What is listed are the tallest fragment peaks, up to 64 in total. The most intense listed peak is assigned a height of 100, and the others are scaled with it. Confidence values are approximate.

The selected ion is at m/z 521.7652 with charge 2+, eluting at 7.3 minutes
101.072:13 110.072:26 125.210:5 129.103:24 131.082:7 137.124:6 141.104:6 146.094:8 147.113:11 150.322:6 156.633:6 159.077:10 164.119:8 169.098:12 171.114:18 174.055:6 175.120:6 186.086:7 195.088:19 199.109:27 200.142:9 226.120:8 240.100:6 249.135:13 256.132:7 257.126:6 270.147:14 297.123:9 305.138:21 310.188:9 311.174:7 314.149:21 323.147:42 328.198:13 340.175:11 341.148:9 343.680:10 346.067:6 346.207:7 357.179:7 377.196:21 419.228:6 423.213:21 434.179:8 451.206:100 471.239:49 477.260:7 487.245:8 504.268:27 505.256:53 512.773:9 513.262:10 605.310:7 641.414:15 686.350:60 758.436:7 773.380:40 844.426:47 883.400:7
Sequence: TPASPQDQAK [near certain, 99%]
Elemental formula: C43H71N13O17; Theoretical neutral mass: 1041.5091 Da; Precursor error: +6.5 ppm; Explained intensity: 38%; Cleavages seen: 6 of 9; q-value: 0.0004; Measured neutral mass: 1041.516 Da; Order not fixed by the main ion series: P5-D7, Q8-A9
What each peak is: y(1) (147.113), y(3) (346.207), y(6) (686.350), y(6)++ (343.680), y(7) (773.380), y(8) (844.426), y(9)++ (471.239), b(2) (199.109), b(3) (270.147), b(4) (357.179), y(1)-H2O (129.103), y(2)-H2O (200.142), y(3)-H2O (328.198), a(2) (171.114), internal PAS (256.132), internal PQD (341.148), imm. Q (101.072)

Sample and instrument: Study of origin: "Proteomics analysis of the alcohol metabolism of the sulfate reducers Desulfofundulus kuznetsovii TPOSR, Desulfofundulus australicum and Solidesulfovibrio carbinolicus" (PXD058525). Enzymatic digestion was performed using trypsin. The instrument in this experiment was Orbitrap Exploris 480; ions were fragmented by HCD.